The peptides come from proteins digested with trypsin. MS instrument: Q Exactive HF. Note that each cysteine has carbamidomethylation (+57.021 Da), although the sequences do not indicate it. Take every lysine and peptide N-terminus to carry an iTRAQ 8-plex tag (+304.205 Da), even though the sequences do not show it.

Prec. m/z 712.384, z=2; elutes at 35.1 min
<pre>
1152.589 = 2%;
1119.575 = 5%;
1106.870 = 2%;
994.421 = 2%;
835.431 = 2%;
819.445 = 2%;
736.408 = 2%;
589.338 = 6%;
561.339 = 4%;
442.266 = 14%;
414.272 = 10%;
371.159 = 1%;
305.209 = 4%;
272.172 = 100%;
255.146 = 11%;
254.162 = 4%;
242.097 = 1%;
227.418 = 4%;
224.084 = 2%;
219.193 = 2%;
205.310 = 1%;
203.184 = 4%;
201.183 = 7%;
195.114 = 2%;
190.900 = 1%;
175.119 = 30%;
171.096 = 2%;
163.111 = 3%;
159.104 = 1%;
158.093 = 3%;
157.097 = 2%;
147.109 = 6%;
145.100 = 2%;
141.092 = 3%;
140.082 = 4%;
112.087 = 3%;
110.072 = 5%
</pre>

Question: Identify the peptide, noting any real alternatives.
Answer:
1) HFFTVTDPR (confidence 0.98)

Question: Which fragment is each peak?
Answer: 175.119 [y1] | 272.172 [y2] | 835.431 [y7] | 442.266 [b1] | 589.338 [b2] | 736.408 [b3] | 1152.589 [b7] | 158.093 [y1-NH3] | 254.162 [y2-H2O] | 255.146 [y2-NH3] | 819.445 [b4-H2O] | 414.272 [a1] | 561.339 [a2] | 110.072 [imm(H)] | 112.087 [imm(R-NH3)]

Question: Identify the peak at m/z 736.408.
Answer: The ion b3 gives the peak at m/z 736.408; it corresponds to the first 3 residues (HFF), charge 1+.

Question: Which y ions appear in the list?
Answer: y1, y2 and y7.

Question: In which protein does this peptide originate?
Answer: Sideroflexin-1 (A0A8C2P637), residues 51 to 59 (not unique: other genes encoding it, 8).